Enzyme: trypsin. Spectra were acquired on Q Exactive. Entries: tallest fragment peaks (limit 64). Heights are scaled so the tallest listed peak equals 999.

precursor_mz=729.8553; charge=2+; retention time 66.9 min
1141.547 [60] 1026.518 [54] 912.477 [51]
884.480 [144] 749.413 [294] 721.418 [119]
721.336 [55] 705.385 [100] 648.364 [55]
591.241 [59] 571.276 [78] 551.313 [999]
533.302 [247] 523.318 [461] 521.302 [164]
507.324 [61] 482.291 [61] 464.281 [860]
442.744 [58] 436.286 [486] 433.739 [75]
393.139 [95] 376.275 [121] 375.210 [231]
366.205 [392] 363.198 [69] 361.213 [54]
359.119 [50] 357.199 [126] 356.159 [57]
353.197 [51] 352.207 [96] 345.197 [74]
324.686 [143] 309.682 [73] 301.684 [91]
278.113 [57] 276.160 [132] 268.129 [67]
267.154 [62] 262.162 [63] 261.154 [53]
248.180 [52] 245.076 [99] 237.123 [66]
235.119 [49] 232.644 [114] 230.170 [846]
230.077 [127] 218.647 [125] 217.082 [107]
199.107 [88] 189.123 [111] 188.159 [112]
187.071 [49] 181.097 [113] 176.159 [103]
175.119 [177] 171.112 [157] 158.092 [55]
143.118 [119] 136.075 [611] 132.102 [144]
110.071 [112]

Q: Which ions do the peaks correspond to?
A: 551.313 b3 | 464.281 b2 | 230.170 tag ion | 136.075 immonium Y | 436.286 a2 | 523.318 a3 | 366.205 b5-H2O 2+ | 749.413 b5 | 533.302 b3-H2O | 375.210 b5 2+ | 171.112 y2-H2O | 884.480 a6 | 132.102 y1 | 230.077 internal ND | 721.418 a5 | 181.097 internal PT-H2O | 110.071 immonium H | 189.123 y2 | 217.082 internal DE-CO | 245.076 internal DE | 393.139 internal YND | 199.107 internal PT | 571.276 b8 2+ | 1141.547 b8 | 591.241 internal PTYND | 278.113 internal YN | 721.336 precursor-NH3 2+ | 648.364 b4 | 1026.518 b7 | 912.477 b6 | 359.119 internal NDE | 187.071 internal EG

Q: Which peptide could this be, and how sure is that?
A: (+229.16)-PHSPTYNDEGL [near certain, 99%]